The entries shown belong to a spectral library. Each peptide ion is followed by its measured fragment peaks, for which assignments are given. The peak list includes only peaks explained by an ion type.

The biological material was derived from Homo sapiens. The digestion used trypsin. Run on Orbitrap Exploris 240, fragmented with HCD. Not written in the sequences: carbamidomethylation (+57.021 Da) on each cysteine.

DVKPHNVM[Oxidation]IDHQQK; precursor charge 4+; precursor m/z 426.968
101.07	115	immonium Q
110.07	385	immonium H
129.10	999	y1-H2O
130.09	129	y1-NH3
147.11	120	y1
187.11	496	a2
215.10	39	b2
258.15	47	y2-NH3
270.65	62	y4++
275.17	37	y2
289.16	52	b5++
346.18	61	b6++
385.22	52	y3-H2O
386.20	70	y3-NH3
395.71	41	b7++
422.54	42	y10+++
449.22	62	y7-H2O++
454.89	57	y11+++
455.22	78	y11+++ isotope
497.59	38	y12+++
540.29	102	y4
577.31	57	b5
655.32	63	y5
768.40	50	y6
851.43	41	y7-CH4SO
Conf.: confident

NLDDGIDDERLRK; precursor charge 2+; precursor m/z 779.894
129.10	60	y1-H2O
147.11	27	y1
200.14	234	a2
211.11	22	b2-NH3
228.13	110	b2
288.08	28	int(DDG)
343.16	27	b3
401.17	31	int(LDDG)
408.74	180	y6++
416.30	37	y3
458.19	37	b4
466.25	23	y7++
515.21	30	b5
542.30	76	y9-H2O++
542.79	93	y9-NH3++
551.30	999	y9++
572.40	62	y4
599.81	40	y10-H2O++
600.30	99	y10-NH3++
608.82	386	y10++
657.82	34	y11-NH3++
666.32	59	y11++
684.42	38	y5-NH3
698.32	34	b12-NH3++
701.44	178	y5
706.84	134	b12++
722.88	30	y12++
743.32	39	b7
770.89	248	precursor-H2O++
771.38	625	precursor-NH3++
799.43	40	y6-NH3
816.47	98	y6
858.35	59	b8
914.46	66	y7-NH3
1199.59	21	y10-NH3
Conf.: confident

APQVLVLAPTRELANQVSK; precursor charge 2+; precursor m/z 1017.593
101.07	841	immonium Q
129.10	757	y1-H2O
130.09	190	y1-NH3
141.10	212	a2
147.11	345	y1
169.10	192	b2
234.14	445	y2
297.16	442	b3
325.19	999	int(PQV)
333.21	304	y3
368.23	303	a4
396.23	905	b4
438.27	332	int(PQVL)
481.31	389	a5
509.30	680	b5
575.31	149	y5
580.38	309	a6
608.37	662	b6
646.35	236	y6
686.41	195	b13-NH3++
721.46	447	b7
792.50	352	b8
1009.08	301	precursor-NH3++
1242.68	826	y11
1313.70	561	y12
1426.78	465	y13
1638.96	255	y15
Conf.: confident

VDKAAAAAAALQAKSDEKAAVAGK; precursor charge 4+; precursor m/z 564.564
101.07	99	immonium Q
115.09	163	int(AA-CO)
129.10	999	y1-H2O
130.09	72	y1-NH3
143.08	277	int(AA)
147.11	144	y1
157.13	81	int(AL-CO)
185.13	56	int(AL)
186.12	59	y2-H2O
187.11	72	a2
200.14	74	int(KA)
204.13	229	y2
214.12	254	int(AAA)
242.15	122	int(LQ)
244.13	84	int(DK)
257.16	56	y3-H2O
275.17	307	y3
285.16	154	int(AAAA)
313.19	87	int(ALQ)
322.71	59	y7++
349.70	56	b8++
374.24	132	y4
378.22	258	y8-H2O++
385.21	90	b9++
387.23	112	y8++
396.22	80	b4-H2O
414.24	100	b4
445.28	150	y5
472.60	66	y14+++
485.28	75	b5
516.31	254	y6
552.31	105	y11++
556.31	151	b6
587.82	137	y12++
609.34	60	b7-H2O
627.35	224	b7
642.85	155	y13-H2O++
643.34	328	y13-NH3++
651.85	150	y13++
698.38	253	b8
708.40	225	y14++
743.91	198	y15++
769.42	167	b9
779.43	177	y16++
779.94	186	y16++ isotope
814.95	144	y17++
840.46	141	b10
850.47	96	y18++
975.51	190	y10
1103.61	61	y11
1174.64	66	y12
Conf.: confident

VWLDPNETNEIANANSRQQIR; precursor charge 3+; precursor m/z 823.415
159.09	88	immonium W
175.12	55	y1
212.10	31	int(PN)
258.16	278	a2
272.17	41	int(WL-CO)
286.15	488	b2
300.17	11	int(WL)
341.15	23	int(PNE)
399.24	31	b3
415.20	53	int(WLD)
514.26	28	b4
544.32	16	y4
579.31	25	y10++
635.85	52	y11++
700.38	19	y12++
757.39	33	y13++
757.89	45	y13++ isotope
807.92	92	y14++
863.44	15	y15-H2O++
863.94	23	y15-NH3++
872.44	56	y15++
920.95	21	y16-NH3++
929.46	45	y16++
929.96	69	y16++ isotope
955.50	15	y8-NH3
968.98	27	y17-H2O++
969.48	122	y17-NH3++
977.99	999	y17++
1026.50	18	y18-H2O++
1026.98	32	b18++
1035.50	189	y18++
1069.55	18	y9-NH3
1083.53	21	y19-NH3++
1092.04	190	y19++
1140.59	21	y10-NH3
1253.66	13	y11-NH3
Conf.: confident